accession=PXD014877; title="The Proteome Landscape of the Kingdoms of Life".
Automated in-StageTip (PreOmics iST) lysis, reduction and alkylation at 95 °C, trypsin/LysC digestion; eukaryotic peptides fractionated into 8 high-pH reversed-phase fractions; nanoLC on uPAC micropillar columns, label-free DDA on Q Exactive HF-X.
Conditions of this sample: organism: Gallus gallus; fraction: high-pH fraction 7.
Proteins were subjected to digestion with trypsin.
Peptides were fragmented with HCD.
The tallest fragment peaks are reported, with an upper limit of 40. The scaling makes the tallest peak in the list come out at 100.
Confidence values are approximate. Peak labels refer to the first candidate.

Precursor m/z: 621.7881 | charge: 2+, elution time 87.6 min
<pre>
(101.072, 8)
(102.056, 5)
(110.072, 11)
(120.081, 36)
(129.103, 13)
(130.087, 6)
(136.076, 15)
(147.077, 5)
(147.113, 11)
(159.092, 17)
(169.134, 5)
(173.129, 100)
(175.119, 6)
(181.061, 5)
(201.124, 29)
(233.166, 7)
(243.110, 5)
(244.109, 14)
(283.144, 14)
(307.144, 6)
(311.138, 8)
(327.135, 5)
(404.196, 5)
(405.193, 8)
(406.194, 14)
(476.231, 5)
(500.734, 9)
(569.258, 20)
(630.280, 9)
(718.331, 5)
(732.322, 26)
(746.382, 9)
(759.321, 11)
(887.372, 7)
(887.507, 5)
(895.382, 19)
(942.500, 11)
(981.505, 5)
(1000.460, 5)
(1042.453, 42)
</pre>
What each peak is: 147.11: y_1+; 406.19: y_4+; 569.26: y_5+; 732.32: y_6+; 895.38: y_7+; 1042.45: y_8+; 201.12: b_2+; 129.10: y_1-H2O+; 130.09: y_1-NH3+; 173.13: a_2+; 283.14: internal FY-CO; 311.14: internal FY; 327.14: internal YY; 120.08: immonium F; 136.08: immonium Y
Possible sequences:
#1 TVFYYYGSDK (prob. 0.99)
Modifications: none | Chemical formula: C60H79N11O18 | Monoisotopic mass: 1241.5605 Da | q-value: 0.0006